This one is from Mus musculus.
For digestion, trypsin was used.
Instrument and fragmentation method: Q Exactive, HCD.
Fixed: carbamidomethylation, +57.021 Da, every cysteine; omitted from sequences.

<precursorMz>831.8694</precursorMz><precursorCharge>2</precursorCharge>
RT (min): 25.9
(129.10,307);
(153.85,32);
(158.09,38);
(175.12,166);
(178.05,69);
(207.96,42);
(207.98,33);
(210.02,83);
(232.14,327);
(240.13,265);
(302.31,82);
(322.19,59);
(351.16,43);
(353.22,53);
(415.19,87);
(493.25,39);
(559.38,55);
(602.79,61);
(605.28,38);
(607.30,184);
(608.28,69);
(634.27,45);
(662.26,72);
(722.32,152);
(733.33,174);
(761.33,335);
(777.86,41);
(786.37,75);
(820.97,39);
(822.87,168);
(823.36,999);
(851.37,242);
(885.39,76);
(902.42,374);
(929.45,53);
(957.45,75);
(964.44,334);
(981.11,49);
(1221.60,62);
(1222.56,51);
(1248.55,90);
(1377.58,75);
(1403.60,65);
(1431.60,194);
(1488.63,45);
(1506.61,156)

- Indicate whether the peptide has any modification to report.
  Nope.

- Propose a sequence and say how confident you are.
  REECSVPVCGQEGR
Est. probability: 99%

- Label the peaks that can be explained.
  158.09 y1-NH3, 175.12 y1, 232.14 y2, 415.19 b3, 662.26 b5, 733.33 a6, 761.33 b6, 822.87 parent-H2O²⁺, 823.36 parent-NH3²⁺, 885.39 y8-NH3, 902.42 y8, 929.45 a8, 957.45 b8, 1248.55 y11, 1377.58 y12, 1403.60 a12, 1431.60 b12, 1488.63 b13, 1506.61 y13

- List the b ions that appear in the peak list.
  b3, b5, b6, b8, b12 and b13.

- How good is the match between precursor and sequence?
  The error is -0.4 ppm, given a calculated m/z of 831.8698.

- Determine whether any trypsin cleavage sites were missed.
  1 missed: after R1.

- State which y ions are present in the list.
  y1, y2, y8, y11, y12 and y13.